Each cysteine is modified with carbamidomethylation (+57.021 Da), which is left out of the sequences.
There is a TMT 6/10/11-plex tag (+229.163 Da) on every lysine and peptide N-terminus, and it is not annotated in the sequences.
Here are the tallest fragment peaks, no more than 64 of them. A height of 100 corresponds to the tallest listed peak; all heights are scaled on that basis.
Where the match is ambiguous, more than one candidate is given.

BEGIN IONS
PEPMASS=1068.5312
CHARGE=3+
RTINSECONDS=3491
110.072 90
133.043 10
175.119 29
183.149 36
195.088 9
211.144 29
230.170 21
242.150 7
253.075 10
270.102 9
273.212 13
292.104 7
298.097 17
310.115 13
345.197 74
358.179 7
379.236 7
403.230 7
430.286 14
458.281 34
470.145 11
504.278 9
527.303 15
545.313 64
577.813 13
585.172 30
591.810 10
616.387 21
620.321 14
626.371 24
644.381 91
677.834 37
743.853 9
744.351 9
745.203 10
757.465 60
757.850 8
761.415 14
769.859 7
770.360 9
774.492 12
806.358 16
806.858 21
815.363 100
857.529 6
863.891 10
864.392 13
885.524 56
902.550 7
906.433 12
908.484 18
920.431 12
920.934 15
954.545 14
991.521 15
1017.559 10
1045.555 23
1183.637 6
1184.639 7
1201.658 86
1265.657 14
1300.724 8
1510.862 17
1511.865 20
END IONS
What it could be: {"DISVLQCHGDCDPLVPLM[Oxidation]FGSLTVER": "near certain"}
PTMs: oxidation on M18
Molecular formula: C135[13C]4H224N35[15N]O44S3
Calculated monoisotopic mass: 3202.5664 Da
Mass error: +1.7 ppm
Share of listed intensity explained: 87%
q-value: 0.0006
Measured neutral mass: 3202.572 Da
Ions assigned: 175.12 (y(1)), 403.23 (y(3)), 504.28 (y(4)), 761.42 (y(7)), 908.48 (y(8)), 1265.66 (y(11)), 345.20 (b(1)), 458.28 (b(2)), 545.31 (b(3)), 644.38 (b(4)), 757.47 (b(5)), 885.52 (b(6)), 1045.56 (b(7)), 591.81 (b(8)²⁺), 620.32 (b(9)²⁺), 677.83 (b(10)²⁺), 757.85 (b(11)²⁺), 815.36 (b(12)²⁺), 863.89 (b(13)²⁺), 920.43 (b(14)²⁺), 991.52 (y(9)-CH4SO), 1201.66 (y(11)-CH4SO), 1300.72 (y(12)-CH4SO), 1510.86 (y(14)-CH4SO), 527.30 (b(3)-H2O), 626.37 (b(4)-H2O), 806.36 (b(12)-H2O²⁺), 806.86 (b(12)-NH3²⁺), 430.29 (a(2)), 616.39 (a(4)), 857.53 (a(6)), 1017.56 (a(7)), 183.15 (int(PL-CO)), 195.09 (int(HG)), 211.14 (int(PL)), 242.15 (int(LQ)), 270.10 (int(CH-CO)), 298.10 (int(CH)), 310.12 (int(HGD)), 358.18 (int(PLM[Oxidation])), 470.15 (int(CHGD)), 110.07 (H immonium), 133.04 (C(cam) immonium), 230.17 (whole tag), 864.39 (b(13)²⁺ 13C), 920.93 (b(14)²⁺ 13C), 1511.87 (y(14)-CH4SO 13C)

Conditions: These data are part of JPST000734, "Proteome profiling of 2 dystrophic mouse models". The biological source of the sample is Mus musculus. Recorded for this sample: strain: C57BL/6 background; material: tibialis anterior muscle; health: mixed: healthy and Duchenne muscular dystrophy models; time: 16 weeks of age; multiplexed genotypes: wild type, mdx, mdx52 (3 mice each); fraction: IEF fraction 24. The peptides come from proteins digested with trypsin. How were the spectra acquired? On Q Exactive, using HCD.